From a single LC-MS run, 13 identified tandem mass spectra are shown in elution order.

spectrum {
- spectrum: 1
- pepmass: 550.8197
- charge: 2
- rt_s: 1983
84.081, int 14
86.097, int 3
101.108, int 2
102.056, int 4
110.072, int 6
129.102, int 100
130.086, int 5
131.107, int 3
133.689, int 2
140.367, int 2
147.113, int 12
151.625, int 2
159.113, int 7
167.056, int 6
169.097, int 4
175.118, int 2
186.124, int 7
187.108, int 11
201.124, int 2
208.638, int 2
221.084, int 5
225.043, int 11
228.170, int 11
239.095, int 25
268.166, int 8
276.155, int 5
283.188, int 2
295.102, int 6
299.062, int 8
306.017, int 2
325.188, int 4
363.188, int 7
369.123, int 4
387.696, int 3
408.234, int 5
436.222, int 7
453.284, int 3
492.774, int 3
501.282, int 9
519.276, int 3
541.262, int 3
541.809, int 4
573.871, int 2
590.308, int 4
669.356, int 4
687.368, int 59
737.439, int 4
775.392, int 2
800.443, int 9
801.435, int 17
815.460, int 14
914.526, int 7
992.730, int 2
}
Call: VSVKPAGVSEK
Certainty: 99%
PTMs: none | Intensity explained: 65% | Precursor neutral mass: 1099.625 Da
Fragment annotation: 84.081 Imm-K-NH3; 101.108 Imm-K; 102.056 Imm-E; 129.102 y1-H2O; 130.086 y1-NH3; 147.113 y1; 159.113 a2; 169.097 b2-H2O; 187.108 b2; 268.166 b3-H2O; 276.155 y2; 325.188 internal PAGV; 363.188 y3; 408.234 y8²⁺; 492.774 y10-NH3²⁺; 501.282 y10²⁺; 519.276 y5; 541.262 internal PAGVSE; 541.809 prec-H2O²⁺; 590.308 y6; 669.356 y7-H2O; 687.368 y7; 815.460 y8; 914.526 y9

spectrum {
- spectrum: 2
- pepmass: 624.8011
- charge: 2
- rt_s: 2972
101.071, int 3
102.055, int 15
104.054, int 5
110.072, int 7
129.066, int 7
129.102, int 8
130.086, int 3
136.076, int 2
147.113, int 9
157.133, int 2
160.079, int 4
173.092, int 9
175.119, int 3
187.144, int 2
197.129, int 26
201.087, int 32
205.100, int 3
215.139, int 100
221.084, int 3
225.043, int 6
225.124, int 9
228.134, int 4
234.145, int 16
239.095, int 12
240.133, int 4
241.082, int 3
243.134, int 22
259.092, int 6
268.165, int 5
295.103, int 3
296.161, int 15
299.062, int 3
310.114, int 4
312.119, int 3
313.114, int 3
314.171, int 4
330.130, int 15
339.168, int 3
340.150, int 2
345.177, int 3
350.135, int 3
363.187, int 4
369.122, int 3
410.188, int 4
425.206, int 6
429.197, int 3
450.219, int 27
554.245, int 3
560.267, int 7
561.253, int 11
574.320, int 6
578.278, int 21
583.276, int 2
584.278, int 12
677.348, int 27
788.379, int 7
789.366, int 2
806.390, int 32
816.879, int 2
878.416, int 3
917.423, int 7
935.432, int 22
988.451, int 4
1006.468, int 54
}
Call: EIAEEVQSESK
Certainty: 99%
PTMs: none | Intensity explained: 78% | Precursor neutral mass: 1247.588 Da
Fragment annotation: 101.071 Imm-Q; 102.055 a1; 129.102 y1-H2O; 130.086 y1-NH3; 147.113 y1; 173.092 internal AE-CO; 201.087 internal AE; 215.139 a2; 225.124 b2-H2O; 228.134 internal VQ; 234.145 y2; 241.082 internal EE-H2O; 243.134 b2; 259.092 internal EE; 296.161 b3-H2O; 312.119 internal AEE-H2O; 314.171 b3; 330.130 internal AEE; 345.177 y3-H2O; 363.187 y3; 425.206 b4-H2O; 429.197 internal AEEV; 450.219 y4; 554.245 b5-H2O; 560.267 y5-H2O; 561.253 y5-NH3; 578.278 y5; 677.348 y6; 788.379 y7-H2O; 789.366 y7-NH3; 806.390 y7; 917.423 y8-H2O; 935.432 y8; 988.451 y9-H2O; 1006.468 y9

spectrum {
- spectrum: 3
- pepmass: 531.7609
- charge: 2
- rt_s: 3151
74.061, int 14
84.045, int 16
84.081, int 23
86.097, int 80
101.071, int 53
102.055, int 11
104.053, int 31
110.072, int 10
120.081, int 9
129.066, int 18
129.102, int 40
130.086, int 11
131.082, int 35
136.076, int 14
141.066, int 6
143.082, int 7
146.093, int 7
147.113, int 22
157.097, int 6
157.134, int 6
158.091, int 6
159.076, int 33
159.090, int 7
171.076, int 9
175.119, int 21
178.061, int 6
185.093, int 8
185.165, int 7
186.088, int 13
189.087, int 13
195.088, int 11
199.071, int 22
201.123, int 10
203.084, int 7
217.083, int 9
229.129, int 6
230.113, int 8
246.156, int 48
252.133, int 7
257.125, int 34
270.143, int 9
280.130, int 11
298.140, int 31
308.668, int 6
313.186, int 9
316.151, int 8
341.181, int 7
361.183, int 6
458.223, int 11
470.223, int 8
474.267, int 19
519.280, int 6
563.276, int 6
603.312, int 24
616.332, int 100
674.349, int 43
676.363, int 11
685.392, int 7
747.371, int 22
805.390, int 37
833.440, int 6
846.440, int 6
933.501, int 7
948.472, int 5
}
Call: ESVMPSGVEK
Certainty: 99%
PTMs: none | Intensity explained: 35% | Precursor neutral mass: 1061.507 Da
Fragment annotation: 84.045 Imm-E-H2O; 84.081 Imm-K-NH3; 102.055 a1; 104.053 Imm-M; 129.102 y1-H2O; 130.086 y1-NH3; 147.113 y1; 189.087 a2; 199.071 b2-H2O; 217.083 b2; 298.140 b3-H2O; 308.668 y6²⁺; 316.151 b3; 341.181 internal PSGV; 470.223 internal PSGVE; 519.280 y5; 616.332 y6; 747.371 y7; 846.440 y8
Likely co-fragmented peptide: AGQMAELDAR/2 at m/z 531.26, with 129.066 b2; 175.119 y1; 246.156 y2; 257.125 b3; 361.183 y3; 474.267 y4; 603.312 y5; 674.349 y6; 805.390 y7

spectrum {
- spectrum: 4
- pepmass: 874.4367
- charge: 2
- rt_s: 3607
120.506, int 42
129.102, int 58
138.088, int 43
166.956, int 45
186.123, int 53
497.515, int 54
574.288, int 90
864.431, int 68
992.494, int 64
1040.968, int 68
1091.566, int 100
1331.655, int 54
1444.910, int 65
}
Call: GKDVQEVQSETEATVK
Certainty: 90%
PTMs: none | Intensity explained: 49% | Precursor neutral mass: 1746.859 Da
Fragment annotation: 129.102 y1-H2O; 186.123 b2; 864.431 y8; 992.494 y9; 1091.566 y10; 1331.655 y12-NH3

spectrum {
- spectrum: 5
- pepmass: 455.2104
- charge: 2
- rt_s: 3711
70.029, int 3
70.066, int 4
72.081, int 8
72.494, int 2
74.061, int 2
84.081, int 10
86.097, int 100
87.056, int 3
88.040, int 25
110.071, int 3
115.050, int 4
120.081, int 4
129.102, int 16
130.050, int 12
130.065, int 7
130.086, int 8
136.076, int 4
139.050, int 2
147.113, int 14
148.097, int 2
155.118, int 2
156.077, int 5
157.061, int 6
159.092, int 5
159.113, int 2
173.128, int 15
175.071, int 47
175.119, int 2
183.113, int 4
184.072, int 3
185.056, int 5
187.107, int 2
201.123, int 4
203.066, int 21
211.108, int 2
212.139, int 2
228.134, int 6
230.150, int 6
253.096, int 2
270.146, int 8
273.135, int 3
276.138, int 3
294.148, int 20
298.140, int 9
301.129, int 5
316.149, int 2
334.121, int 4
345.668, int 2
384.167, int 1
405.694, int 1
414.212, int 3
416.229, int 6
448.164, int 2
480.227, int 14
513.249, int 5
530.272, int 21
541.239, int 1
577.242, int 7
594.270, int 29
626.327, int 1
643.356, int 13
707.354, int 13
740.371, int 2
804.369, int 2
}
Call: DSLNWM[Oxidation]K
Certainty: 99%
PTMs: oxidation on M6 | Intensity explained: 81% | Precursor neutral mass: 908.406 Da
Fragment annotation: 84.081 Imm-K-NH3; 86.097 Imm-L/I; 87.056 Imm-N; 88.040 a1; 129.102 y1-H2O; 130.086 y1-NH3; 147.113 y1; 159.092 Imm-W; 173.128 internal SL-CO; 175.071 a2; 183.113 internal SL-H2O; 185.056 b2-H2O; 201.123 internal SL; 203.066 b2; 228.134 internal LN; 230.150 y2-CH4SO; 273.135 internal NW-CO; 276.138 y2-H2O; 294.148 y2; 298.140 b3-H2O; 301.129 internal NW; 316.149 b3; 334.121 internal WM[Oxidation]; 345.668 y5-NH3²⁺; 414.212 internal LNW; 416.229 y3-CH4SO; 448.164 internal NWM[Oxidation]; 480.227 y3; 530.272 y4-CH4SO; 577.242 y4-NH3; 594.270 y4; 643.356 y5-CH4SO; 707.354 y5

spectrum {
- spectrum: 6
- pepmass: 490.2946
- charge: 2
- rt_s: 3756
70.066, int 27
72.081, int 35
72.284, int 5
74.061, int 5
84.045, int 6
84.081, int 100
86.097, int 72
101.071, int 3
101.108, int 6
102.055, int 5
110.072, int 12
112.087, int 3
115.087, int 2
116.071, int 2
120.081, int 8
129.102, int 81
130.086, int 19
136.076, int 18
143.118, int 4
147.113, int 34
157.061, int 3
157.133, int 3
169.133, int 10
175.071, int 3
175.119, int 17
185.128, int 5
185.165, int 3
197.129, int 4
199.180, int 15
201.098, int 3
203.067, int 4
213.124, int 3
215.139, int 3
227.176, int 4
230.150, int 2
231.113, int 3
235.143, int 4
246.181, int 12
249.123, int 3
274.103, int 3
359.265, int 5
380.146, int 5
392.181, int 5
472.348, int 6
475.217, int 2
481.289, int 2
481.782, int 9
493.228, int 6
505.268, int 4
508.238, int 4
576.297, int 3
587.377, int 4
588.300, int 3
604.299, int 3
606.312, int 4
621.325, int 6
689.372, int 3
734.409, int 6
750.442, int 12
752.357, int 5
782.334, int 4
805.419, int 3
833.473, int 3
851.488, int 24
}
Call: KTYDILVK
Certainty: 99%
PTMs: none | Intensity explained: 75% | Precursor neutral mass: 978.575 Da
Fragment annotation: 72.081 Imm-V; 74.061 Imm-T; 84.081 Imm-K-NH3; 86.097 Imm-L/I; 101.108 a1; 129.102 y1-H2O; 130.086 y1-NH3; 136.076 Imm-Y; 147.113 y1; 199.180 internal IL-CO; 213.124 b2-NH3; 227.176 internal IL; 230.150 b2; 246.181 y2; 359.265 y3; 380.146 internal TYD; 392.181 internal YDI; 472.348 y4; 481.289 prec-H2O²⁺; 481.782 prec-NH3²⁺; 493.228 internal TYDI; 505.268 internal YDIL; 508.238 b4; 587.377 y5; 604.299 b5-NH3; 621.325 b5; 734.409 b6; 750.442 y6; 833.473 b7; 851.488 y7

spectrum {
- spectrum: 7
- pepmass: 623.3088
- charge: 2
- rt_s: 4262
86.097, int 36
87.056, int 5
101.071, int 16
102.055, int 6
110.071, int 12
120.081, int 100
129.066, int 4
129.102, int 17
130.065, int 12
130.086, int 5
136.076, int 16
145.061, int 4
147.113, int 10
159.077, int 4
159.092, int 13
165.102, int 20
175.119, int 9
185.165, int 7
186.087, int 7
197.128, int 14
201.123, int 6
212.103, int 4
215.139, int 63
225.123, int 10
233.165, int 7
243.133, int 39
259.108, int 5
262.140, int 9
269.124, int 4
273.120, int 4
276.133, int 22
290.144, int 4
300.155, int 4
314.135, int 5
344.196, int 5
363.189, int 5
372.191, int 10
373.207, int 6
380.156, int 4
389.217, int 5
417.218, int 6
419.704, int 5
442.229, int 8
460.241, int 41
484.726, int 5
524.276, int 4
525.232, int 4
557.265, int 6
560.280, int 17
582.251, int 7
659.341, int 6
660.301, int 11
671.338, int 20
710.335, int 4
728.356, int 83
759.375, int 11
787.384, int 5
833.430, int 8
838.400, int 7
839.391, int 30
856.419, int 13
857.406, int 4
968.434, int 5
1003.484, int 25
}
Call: ELFQGPNPTDK
Certainty: 99%
PTMs: none | Intensity explained: 71% | Precursor neutral mass: 1244.603 Da
Fragment annotation: 86.097 Imm-L/I; 87.056 Imm-N; 101.071 Imm-Q; 102.055 a1; 120.081 Imm-F; 129.102 y1-H2O; 130.086 y1-NH3; 147.113 y1; 186.087 internal QG; 212.103 internal PN; 215.139 a2; 225.123 b2-H2O; 243.133 b2; 262.140 y2; 269.124 internal GPN; 276.133 internal FQ; 314.135 internal PTD; 363.189 y3; 372.191 b3-H2O; 389.217 internal LFQ; 419.704 y8-H2O²⁺; 442.229 y4-H2O; 460.241 y4; 525.232 internal PNPTD; 557.265 b5-H2O; 671.338 y6; 728.356 y7; 838.400 y8-H2O; 839.391 y8-NH3; 856.419 y8; 1003.484 y9

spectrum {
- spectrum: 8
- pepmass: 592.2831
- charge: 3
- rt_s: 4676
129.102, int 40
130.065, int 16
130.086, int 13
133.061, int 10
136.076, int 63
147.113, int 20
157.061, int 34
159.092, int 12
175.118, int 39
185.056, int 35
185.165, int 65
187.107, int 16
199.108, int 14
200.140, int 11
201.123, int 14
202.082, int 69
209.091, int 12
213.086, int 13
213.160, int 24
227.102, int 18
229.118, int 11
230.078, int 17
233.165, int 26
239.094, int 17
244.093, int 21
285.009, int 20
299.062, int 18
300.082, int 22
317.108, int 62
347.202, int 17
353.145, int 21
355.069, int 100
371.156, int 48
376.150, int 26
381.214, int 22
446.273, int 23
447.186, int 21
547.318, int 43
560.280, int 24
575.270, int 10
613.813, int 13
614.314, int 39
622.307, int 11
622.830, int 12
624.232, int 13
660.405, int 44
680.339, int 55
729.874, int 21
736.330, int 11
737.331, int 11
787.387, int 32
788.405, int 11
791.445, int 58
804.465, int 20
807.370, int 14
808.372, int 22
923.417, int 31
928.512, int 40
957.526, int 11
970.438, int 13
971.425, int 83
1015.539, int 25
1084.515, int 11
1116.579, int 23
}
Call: SNDVDQTSHMLTVATR
Certainty: 99%
PTMs: none | Intensity explained: 39% | Precursor neutral mass: 1773.827 Da
Fragment annotation: 175.118 y1; 185.056 b2-NH3; 202.082 b2; 300.082 b3-NH3; 317.108 b3; 347.202 y3; 446.273 y4; 547.318 y5; 613.813 y11-H2O²⁺; 614.314 y11-NH3²⁺; 622.830 y11²⁺; 660.405 y6; 680.339 y12²⁺; 729.874 y13²⁺; 787.387 y14²⁺; 791.445 y7; 928.512 y8; 1015.539 y9; 1116.579 y10

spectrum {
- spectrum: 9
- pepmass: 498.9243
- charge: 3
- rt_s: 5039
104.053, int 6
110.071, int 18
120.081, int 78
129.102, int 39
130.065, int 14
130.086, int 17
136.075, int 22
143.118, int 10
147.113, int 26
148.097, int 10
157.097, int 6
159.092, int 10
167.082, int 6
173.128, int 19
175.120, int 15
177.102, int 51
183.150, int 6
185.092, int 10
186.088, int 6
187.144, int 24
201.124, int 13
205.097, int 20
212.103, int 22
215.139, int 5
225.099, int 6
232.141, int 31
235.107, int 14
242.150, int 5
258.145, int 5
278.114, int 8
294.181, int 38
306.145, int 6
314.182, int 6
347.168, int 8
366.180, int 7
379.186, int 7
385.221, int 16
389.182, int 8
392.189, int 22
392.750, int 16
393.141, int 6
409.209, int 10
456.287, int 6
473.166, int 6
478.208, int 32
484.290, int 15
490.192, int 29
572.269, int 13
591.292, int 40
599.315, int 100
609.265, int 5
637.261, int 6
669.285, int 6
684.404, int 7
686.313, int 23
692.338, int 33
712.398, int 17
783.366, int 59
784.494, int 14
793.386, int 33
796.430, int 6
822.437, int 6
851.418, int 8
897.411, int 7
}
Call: KGQAVDIPNYDFK
Certainty: 99%
PTMs: none | Intensity explained: 55% | Precursor neutral mass: 1493.751 Da
Fragment annotation: 120.081 Imm-F; 129.102 y1-H2O; 130.086 y1-NH3; 136.075 Imm-Y; 147.113 y1; 186.088 internal GQ; 212.103 internal PN; 278.114 internal NY; 294.181 y2; 314.182 b3; 385.221 b4; 392.189 y6²⁺; 393.141 internal NYD; 409.209 y3; 484.290 b5; 490.192 internal PNYD; 572.269 y4; 591.292 y10²⁺; 599.315 b6; 637.261 internal PNYDF; 669.285 y5-NH3; 684.404 a7; 686.313 y5; 712.398 b7; 783.366 y6

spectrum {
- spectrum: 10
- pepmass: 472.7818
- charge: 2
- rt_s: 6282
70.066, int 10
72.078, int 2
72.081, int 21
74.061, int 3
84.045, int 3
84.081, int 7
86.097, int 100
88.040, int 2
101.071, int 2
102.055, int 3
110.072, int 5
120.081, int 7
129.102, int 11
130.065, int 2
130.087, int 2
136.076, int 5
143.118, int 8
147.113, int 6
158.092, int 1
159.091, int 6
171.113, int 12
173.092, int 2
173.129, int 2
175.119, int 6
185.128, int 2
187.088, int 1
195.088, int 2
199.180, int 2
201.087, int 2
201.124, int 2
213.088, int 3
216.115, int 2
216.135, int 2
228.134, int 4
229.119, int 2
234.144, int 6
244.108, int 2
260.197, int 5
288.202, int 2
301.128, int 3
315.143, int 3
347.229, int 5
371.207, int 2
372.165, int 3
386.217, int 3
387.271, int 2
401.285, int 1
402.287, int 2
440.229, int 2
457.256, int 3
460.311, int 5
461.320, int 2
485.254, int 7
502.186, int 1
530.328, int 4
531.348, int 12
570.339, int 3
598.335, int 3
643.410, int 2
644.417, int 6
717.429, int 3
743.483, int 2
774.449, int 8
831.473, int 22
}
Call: LGGWALLSK
Certainty: 99%
PTMs: none | Intensity explained: 68% | Precursor neutral mass: 943.549 Da
Fragment annotation: 84.081 Imm-K-NH3; 86.097 Imm-L/I; 129.102 y1-H2O; 130.087 y1-NH3; 143.118 a2; 147.113 y1; 159.091 Imm-W; 171.113 b2; 173.129 internal LS-CO; 185.128 internal AL; 201.124 internal LS; 216.115 internal GW-CO; 216.135 y2-H2O; 228.134 b3; 234.144 y2; 244.108 internal GW; 301.128 internal GGW; 315.143 internal GWA; 347.229 y3; 371.207 internal WAL; 372.165 internal GGWA; 457.256 a5; 460.311 y4; 485.254 b5; 531.348 y5; 570.339 a6; 598.335 b6; 717.429 y6; 774.449 y7; 831.473 y8

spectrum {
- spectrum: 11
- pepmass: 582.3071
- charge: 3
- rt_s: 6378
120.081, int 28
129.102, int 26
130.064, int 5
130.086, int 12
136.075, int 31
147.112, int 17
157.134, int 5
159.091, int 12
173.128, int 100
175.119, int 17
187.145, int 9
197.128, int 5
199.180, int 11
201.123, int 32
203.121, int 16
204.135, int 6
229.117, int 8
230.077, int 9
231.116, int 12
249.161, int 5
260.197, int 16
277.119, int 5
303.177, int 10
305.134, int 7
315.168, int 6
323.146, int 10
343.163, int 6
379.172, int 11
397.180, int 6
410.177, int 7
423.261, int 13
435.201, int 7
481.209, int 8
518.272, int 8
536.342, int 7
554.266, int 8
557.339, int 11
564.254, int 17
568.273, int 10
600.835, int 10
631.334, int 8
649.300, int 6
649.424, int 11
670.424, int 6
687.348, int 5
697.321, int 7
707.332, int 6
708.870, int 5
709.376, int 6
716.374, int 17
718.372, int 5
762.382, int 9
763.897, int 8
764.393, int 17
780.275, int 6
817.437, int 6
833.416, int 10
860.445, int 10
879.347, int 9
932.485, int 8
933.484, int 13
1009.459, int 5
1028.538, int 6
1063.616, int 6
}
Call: SLQSEHEDAVLIYLK
Certainty: 99%
PTMs: none | Intensity explained: 43% | Precursor neutral mass: 1743.899 Da
Fragment annotation: 129.102 y1-H2O; 130.086 y1-NH3; 136.075 Imm-Y; 147.112 y1; 173.128 a2; 201.123 b2; 260.197 y2; 397.180 b7-H2O²⁺; 423.261 y3; 536.342 y4; 600.835 y10²⁺; 649.424 y5; 708.870 y12²⁺; 709.376 y12²⁺ M+1; 763.897 y13-H2O²⁺; 764.393 y13-NH3²⁺; 1063.616 y9

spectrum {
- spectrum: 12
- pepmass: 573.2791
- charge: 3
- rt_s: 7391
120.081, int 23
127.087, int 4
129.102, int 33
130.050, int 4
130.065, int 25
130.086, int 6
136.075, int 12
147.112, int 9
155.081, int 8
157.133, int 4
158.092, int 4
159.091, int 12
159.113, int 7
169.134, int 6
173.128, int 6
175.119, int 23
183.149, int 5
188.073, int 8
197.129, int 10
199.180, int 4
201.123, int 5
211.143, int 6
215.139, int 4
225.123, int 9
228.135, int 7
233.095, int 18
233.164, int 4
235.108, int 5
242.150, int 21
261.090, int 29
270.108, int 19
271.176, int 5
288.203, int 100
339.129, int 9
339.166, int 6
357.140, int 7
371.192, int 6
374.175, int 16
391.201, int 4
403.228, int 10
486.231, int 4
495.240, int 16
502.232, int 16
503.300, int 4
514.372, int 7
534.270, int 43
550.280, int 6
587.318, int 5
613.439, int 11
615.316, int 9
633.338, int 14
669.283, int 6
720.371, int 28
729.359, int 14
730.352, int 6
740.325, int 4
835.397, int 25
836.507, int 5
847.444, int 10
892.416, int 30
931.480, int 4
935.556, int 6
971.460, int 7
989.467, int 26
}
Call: MELQLNPGDSVMDIR
Certainty: 99%
PTMs: none | Intensity explained: 64% | Precursor neutral mass: 1716.815 Da
Fragment annotation: 127.087 internal PG-CO; 155.081 internal PG; 158.092 y1-NH3; 175.119 y1; 228.135 internal LN; 233.095 a2; 242.150 internal LQ; 261.090 b2; 270.108 internal PGD; 271.176 y2-NH3; 288.203 y2; 357.140 internal PGDS; 371.192 internal ELQ; 374.175 b3; 403.228 y3; 486.231 y9-H2O²⁺; 495.240 y9²⁺; 502.232 b4; 534.270 y4; 587.318 a5; 615.316 b5; 633.338 y5; 720.371 y6; 729.359 b6; 835.397 y7; 892.416 y8; 971.460 y9-H2O; 989.467 y9

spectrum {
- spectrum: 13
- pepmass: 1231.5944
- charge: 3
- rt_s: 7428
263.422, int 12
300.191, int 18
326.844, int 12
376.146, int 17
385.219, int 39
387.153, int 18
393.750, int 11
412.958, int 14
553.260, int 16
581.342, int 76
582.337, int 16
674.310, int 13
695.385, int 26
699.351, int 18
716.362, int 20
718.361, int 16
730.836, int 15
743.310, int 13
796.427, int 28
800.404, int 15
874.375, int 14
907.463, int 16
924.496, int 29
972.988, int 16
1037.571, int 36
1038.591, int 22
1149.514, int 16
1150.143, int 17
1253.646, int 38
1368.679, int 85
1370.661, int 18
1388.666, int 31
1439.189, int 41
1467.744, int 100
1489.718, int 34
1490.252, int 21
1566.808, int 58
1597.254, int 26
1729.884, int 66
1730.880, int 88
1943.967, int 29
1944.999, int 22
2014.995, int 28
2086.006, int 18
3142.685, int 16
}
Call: LVSSNSQTTGDTSSLEAADVYVVDSEIQTNPVTHK
Certainty: 90%
PTMs: none | Intensity explained: 64% | Precursor neutral mass: 3691.761 Da
Fragment annotation: 300.191 b3; 376.146 internal SSNS; 385.219 y3; 387.153 internal EAAD; 581.342 y5; 695.385 y6; 716.362 b7; 796.427 y7; 907.463 y8-NH3; 924.496 y8; 1037.571 y9; 1253.646 y11; 1368.679 y12; 1467.744 y13; 1566.808 y14; 1729.884 y15; 1730.880 y15 M+1; 1943.967 y17; 2014.995 y18; 2086.006 y19

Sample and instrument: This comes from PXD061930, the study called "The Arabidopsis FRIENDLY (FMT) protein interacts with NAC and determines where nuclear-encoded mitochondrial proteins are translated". The sample analysed here came from Arabidopsis thaliana. The digesting enzyme was trypsin. Data acquired on Q Exactive Plus.